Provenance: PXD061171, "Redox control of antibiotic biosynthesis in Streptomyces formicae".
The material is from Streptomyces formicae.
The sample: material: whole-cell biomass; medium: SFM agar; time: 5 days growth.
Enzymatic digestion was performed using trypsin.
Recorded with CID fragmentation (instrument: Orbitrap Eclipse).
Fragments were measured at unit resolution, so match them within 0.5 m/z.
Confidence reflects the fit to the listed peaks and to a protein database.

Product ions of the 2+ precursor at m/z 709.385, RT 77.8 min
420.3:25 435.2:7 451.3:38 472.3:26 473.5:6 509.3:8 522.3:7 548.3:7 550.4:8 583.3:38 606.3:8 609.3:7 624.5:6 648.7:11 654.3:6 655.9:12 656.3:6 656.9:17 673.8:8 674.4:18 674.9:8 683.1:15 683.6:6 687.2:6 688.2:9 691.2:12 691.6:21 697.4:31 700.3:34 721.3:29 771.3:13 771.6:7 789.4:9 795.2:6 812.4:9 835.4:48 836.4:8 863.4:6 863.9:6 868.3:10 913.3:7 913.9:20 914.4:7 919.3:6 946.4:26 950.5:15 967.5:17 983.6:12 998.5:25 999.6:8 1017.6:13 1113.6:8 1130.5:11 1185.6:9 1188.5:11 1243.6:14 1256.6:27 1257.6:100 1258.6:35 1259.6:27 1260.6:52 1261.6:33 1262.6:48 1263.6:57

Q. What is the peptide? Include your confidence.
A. (tmtpro)-YDAYEALLR
P(correct): 99%

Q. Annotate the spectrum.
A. 472.3 = y4, 835.4 = y7, 950.5 = y8, 583.3 = b2, 654.3 = b3, 946.4 = b5, 1017.6 = b6, 1130.5 = b7, 1243.6 = b8, 789.4 = a4, 700.3 = precursor-H2O^2, 473.5 = y4 isotope, 836.4 = y7 isotope

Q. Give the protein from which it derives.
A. SseB protein C-terminal domain-containing protein (KY5_5628, A0A291QGK5), residues 43 to 51; it is shared, with other genes numbering 1.

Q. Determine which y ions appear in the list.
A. y4, y7 and y8.